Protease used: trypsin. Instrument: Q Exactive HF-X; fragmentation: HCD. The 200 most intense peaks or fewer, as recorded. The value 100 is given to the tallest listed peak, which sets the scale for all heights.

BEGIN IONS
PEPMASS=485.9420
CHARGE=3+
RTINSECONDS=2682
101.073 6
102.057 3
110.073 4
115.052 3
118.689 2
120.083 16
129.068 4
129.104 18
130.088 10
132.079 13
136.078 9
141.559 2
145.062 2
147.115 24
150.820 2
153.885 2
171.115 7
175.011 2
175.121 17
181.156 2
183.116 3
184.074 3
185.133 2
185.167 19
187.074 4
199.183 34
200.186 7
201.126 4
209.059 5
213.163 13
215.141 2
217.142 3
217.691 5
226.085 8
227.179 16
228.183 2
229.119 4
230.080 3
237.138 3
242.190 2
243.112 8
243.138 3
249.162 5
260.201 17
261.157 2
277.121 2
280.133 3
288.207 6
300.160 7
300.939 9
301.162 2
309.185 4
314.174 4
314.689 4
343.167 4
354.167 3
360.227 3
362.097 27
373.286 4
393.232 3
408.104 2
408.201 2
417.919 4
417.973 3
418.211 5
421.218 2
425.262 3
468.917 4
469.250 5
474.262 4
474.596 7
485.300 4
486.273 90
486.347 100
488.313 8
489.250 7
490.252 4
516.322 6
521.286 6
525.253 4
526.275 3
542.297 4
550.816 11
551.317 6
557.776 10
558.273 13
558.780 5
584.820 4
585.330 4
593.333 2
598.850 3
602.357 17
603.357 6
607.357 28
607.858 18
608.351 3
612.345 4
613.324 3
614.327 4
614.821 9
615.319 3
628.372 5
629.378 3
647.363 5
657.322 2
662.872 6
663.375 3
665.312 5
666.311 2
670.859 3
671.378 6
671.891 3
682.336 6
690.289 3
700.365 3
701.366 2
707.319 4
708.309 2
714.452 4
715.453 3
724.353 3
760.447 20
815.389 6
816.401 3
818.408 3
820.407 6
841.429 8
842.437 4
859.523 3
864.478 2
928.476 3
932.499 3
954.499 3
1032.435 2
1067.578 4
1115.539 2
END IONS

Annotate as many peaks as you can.
| m/z | ion |
|---|---|
| 147.115 | y1 |
| 260.201 | y2 |
| 373.286 | y3 |
| 488.313 | y4 |
| 602.357 | y5 |
| 550.816 | y9^2 |
| 607.357 | y10^2 |
| 243.112 | b2 |
| 129.104 | y1-H2O |
| 130.088 | y1-NH3 |
| 242.190 | y2-H2O |
| 585.330 | y5-NH3 |
| 542.297 | y9-NH3^2 |
| 662.872 | y11-NH3^2 |
| 226.085 | b2-NH3 |
| 724.353 | b6-NH3 |
| 343.167 | DNL internal |
| 101.073 | Imm-Q |
| 551.317 | y9^2 isotope |
| 603.357 | y5 isotope |
| 607.858 | y10^2 isotope |
| 663.375 | y11-NH3^2 isotope |

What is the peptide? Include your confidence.
1. NQIRDNLNDILK [99%]
Probably co-isolated: IVIMGVVNK (2+, m/z 486.81): b2 213.163, y3 360.227, y5 516.322, y6 647.363, y7 760.447, y8 859.523